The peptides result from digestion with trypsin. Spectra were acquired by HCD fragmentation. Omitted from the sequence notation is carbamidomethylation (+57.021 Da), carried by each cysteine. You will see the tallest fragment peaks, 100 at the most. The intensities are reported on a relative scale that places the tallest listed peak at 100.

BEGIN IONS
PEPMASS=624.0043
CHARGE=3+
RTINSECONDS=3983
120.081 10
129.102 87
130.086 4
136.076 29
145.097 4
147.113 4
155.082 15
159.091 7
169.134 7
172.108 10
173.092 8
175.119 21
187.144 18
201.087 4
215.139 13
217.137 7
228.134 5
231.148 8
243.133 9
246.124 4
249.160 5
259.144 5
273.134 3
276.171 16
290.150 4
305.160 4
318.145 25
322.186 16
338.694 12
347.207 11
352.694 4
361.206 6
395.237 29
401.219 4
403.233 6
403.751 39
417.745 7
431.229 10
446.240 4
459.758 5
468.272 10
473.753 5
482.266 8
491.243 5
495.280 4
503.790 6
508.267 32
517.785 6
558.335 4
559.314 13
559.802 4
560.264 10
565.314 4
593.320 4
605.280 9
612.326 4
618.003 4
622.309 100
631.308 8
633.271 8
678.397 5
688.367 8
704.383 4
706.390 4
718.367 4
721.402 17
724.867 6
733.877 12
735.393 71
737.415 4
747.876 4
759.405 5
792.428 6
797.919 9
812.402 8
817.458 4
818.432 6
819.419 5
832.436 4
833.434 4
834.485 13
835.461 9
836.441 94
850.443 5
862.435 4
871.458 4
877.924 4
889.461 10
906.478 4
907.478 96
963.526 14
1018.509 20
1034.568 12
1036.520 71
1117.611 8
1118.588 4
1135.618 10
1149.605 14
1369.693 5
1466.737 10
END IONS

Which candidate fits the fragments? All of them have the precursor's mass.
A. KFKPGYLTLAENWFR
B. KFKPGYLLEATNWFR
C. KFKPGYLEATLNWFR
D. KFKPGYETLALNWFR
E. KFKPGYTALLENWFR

C
Ion matches (b and y): 18 for A, 17 for B, 25 for C, 17 for D and 15 for E.

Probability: 0.99
Peaks accounted for: y1 = 175.119, y2 = 322.186, y3 = 508.267, y4 = 622.309, y5 = 735.393, y6 = 836.441, y7 = 907.478, y8 = 1036.520, y9 = 1149.605, y11 = 1369.693, y12 = 1466.737, y12++ = 733.877, y13++ = 797.919, y14++ = 871.458, b2 = 276.171, b5 = 558.335, b6 = 721.402, b6++ = 361.206, b7 = 834.485, b7++ = 417.745, b8 = 963.526, b8++ = 482.266, b9 = 1034.568, b9++ = 517.785, b10 = 1135.618, y2-NH3 = 305.160, y3-NH3 = 491.243, y3-NH3++ = 246.124, y4-NH3 = 605.280, y5-NH3 = 718.367, y6-H2O = 818.432, y6-NH3 = 819.419, y7-H2O = 889.461, y8-H2O = 1018.509, y12-H2O++ = 724.867, b2-NH3 = 259.144, b6-NH3 = 704.383, b6-NH3++ = 352.694, b7-NH3 = 817.458, b8-NH3++ = 473.753, b10-H2O = 1117.611, b10-NH3 = 1118.588, b10-NH3++ = 559.802, p-H2O+++ = 618.003, AT-CO internal = 145.097, PG internal = 155.082, AT internal = 173.092, TL-CO internal = 187.144, EA internal = 201.087, TL internal = 215.139, LN internal = 228.134, LE internal = 243.133, PGY internal = 318.145, PGYL internal = 431.229, KPGY internal = 446.240, PGYLEA internal = 631.308, imm(F) = 120.081, imm(Y) = 136.076, imm(W) = 159.091